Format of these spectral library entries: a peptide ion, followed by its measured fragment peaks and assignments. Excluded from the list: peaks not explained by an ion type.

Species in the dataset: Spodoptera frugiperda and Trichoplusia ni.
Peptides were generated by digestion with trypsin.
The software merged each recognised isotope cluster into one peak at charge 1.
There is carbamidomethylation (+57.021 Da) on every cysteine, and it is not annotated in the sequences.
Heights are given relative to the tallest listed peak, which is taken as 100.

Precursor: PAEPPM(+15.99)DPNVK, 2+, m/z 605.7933
129.102 24 y1-H2O+
130.086 11 y1-NH3+
141.102 63 a2+
147.113 19 y1+
169.097 100 b2+
199.108 4 int(EP-CO)
201.087 5 int(AE)
209.091 7 int(EP-H2O)
212.103 12 int(PN)
227.102 6 int(EP)
246.181 7 y2+
270.145 9 a3+
298.140 42 b3+
311.171 10 int(PNV)
360.122 10 int(PM(+15.99)D)
457.174 27 int(PPM(+15.99)D)
457.278 70 y4+
572.308 5 y5+
655.343 3 y6-CH4SO+
668.269 5 int(PPM(+15.99)DPN)
719.340 4 y6+
752.394 25 y7-CH4SO+
816.391 36 y7+
849.446 76 y8-CH4SO+
913.444 64 y8+
1024.480 3 y9-H2O+
1049.521 3 y10-CH4SO+
1113.525 4 y10+
Confidence: 95%

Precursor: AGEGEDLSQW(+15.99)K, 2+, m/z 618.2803
129.066 45 b2+
129.102 44 y1-H2O+
130.086 28 y1-NH3+
147.113 41 y1+
240.097 7 b3-H2O+
244.093 17 int(GEG)
258.108 12 b3+
302.098 16 int(GED)
331.176 100 y2-H2O+
349.186 21 y2+
459.237 9 y3-H2O+
460.219 16 y3-NH3+
564.278 36 y4+
677.362 17 y5+
792.386 23 y6+
978.444 17 y8+
Confidence: 90%

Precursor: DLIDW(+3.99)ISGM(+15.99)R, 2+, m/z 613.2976
158.092 6 y1-NH3+
159.091 6 immonium W
175.119 19 y1+
201.123 100 a2+
229.118 58 b2+
315.176 6 y3-CH4SO+
342.202 5 b3+
379.176 6 y3+
402.211 26 y4-CH4SO+
419.193 6 int(IDW(+3.99))
466.208 25 y4+
515.295 13 y5-CH4SO+
579.294 10 y5+
705.369 26 y6-CH4SO+
769.365 9 y6+
820.394 57 y7-CH4SO+
884.390 18 y7+
933.481 19 y8-CH4SO+
997.476 5 y8+
Confidence: 90%